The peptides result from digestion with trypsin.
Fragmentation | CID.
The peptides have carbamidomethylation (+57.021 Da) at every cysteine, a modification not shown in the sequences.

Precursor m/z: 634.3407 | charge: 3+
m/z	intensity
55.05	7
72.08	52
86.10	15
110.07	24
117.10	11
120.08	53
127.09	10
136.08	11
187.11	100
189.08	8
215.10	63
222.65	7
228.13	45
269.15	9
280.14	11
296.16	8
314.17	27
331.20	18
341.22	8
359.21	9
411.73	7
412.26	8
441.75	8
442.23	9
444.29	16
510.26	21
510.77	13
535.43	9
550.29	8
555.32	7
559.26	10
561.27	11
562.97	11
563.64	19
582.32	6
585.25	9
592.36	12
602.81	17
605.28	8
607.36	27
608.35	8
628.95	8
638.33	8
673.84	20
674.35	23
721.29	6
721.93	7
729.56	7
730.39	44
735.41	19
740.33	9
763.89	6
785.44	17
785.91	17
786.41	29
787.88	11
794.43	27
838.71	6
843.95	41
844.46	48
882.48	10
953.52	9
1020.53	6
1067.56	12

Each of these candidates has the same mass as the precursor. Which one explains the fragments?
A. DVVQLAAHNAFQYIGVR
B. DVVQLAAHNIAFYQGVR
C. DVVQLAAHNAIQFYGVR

DVVQLAAHNAFQYIGVR, choice A. Matched b and y ions: 21 for A, 14 for B and 17 for C.

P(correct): 99%
Fragment assignments:
331.20,y3
444.29,y4
222.65,y4(2+)
607.36,y5
735.41,y6
882.48,y7
441.75,y7(2+)
953.52,y8
1067.56,y9
602.81,y10(2+)
638.33,y11(2+)
673.84,y12(2+)
730.39,y13(2+)
794.43,y14(2+)
843.95,y15(2+)
215.10,b2
314.17,b3
442.23,b4
555.32,b5
510.26,b10(2+)
785.91,b14(2+)
296.16,b3-18
608.35,b6-18
187.11,a2
228.13,internal VQ
280.14,internal AAH
341.22,internal VQL
72.08,immonium V
86.10,immonium L/I
110.07,immonium H
120.08,immonium F
136.08,immonium Y
786.41,b14(2+) M+1
844.46,y15(2+) M+1